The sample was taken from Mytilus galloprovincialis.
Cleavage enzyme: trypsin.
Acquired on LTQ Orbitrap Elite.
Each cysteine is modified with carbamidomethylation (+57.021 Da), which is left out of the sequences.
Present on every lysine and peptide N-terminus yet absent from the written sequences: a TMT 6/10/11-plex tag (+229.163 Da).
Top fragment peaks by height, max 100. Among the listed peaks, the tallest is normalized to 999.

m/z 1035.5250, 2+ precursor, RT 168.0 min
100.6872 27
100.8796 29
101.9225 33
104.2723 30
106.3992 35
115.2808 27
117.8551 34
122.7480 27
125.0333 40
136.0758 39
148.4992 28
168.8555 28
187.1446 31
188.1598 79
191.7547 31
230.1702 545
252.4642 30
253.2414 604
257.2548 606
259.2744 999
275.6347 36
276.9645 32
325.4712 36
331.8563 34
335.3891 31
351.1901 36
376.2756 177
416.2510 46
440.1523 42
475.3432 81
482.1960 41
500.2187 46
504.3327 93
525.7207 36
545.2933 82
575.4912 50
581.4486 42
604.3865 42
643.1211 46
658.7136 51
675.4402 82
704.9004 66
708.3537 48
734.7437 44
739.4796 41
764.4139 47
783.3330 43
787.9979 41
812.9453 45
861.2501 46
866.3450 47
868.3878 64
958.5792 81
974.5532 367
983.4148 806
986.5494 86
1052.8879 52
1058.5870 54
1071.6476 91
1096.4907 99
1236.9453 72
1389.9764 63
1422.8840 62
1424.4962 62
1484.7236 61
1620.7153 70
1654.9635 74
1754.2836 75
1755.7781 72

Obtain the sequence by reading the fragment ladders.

Charge 2+ and m/z 1035.5250 put the neutral mass of the precursor at 2069.035 Da.

y-ion ladder, read starting at the C-terminus, from H2O plus a proton (19.018):
y1 376.2756: +357.2578 = K(+229.16)
y2 475.3432: +99.0676 = V
y3 604.3865: +129.0433 = E
y4 764.4139: +160.0274 = C(+57.02)
y6 974.5532: +210.1393 = a gap that could be L/I + P
Final y -> MH+: 1095.49 = a gap, not read here

b ions in order from the N-terminus, measured from a proton (1.007):
b1 416.2510: +415.2437 = W with the terminal +229.16
b2 545.2933: +129.0423 = E
b3 708.3537: +163.0604 = Y
b4 868.3878: +160.0341 = C(+57.02)
b5 983.4148: +115.0270 = D
b6 1096.4907: +113.0759 = L/I

The steps fix WEYCDL{210.1393}CEVK, where a mass stands for residues that they leave open. L stands for leucine or isoleucine, which have the same mass.

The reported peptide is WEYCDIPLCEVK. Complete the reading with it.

PL weighs 210.137, for the gap of 210.1393.
Total: 2069.037 Da calculated, 2069.035 Da from the precursor.

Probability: 99%
Assignments: 376.2756 -> y1; 475.3432 -> y2; 604.3865 -> y3; 764.4139 -> y4; 974.5532 -> y6; 416.2510 -> b1; 545.2933 -> b2; 708.3537 -> b3; 868.3878 -> b4; 983.4148 -> b5; 1096.4907 -> b6; 500.2187 -> int. PLCE; 136.0758 -> imm. Y; 230.1702 -> tag ion